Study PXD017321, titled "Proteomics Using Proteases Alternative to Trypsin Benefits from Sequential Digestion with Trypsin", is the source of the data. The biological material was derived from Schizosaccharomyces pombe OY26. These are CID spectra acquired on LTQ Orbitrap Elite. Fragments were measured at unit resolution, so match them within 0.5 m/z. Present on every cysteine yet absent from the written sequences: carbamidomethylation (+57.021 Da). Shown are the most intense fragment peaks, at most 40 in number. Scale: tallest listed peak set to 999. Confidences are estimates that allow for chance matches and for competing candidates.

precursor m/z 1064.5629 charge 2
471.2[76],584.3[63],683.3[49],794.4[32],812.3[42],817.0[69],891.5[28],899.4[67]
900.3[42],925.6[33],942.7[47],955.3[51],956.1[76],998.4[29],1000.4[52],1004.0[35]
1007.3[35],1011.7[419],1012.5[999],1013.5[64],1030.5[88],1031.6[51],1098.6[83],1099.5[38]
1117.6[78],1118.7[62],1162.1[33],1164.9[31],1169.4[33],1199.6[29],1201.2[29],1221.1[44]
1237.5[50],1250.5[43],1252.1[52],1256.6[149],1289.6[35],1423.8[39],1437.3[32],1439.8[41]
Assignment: (ac)-SNQVIVTNISPEVTEKQIS [0.99]
Modified residues: acetylation on the N-terminus | Molecular formula: C91H154N24O34 | Calculated mass: 2127.1059 Da | Precursor mass error: +2.5 ppm | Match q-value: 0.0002 | Protein: Protein vip1 (vip1, P87216) | Organism: Schizosaccharomyces pombe | Observed mass: 2127.111 Da | Order taken from the database: S1-V4, T7-I9, P11-V13, T14-S19
Ions assigned:
471.2: b4
584.3: b5
683.3: b6
1011.7: b9
1012.5: b18(2+) or y9-18
1030.5: y9
1031.6: y9+i
1098.6: b10
1117.6: y10
1118.7: y10+i
1423.8: b13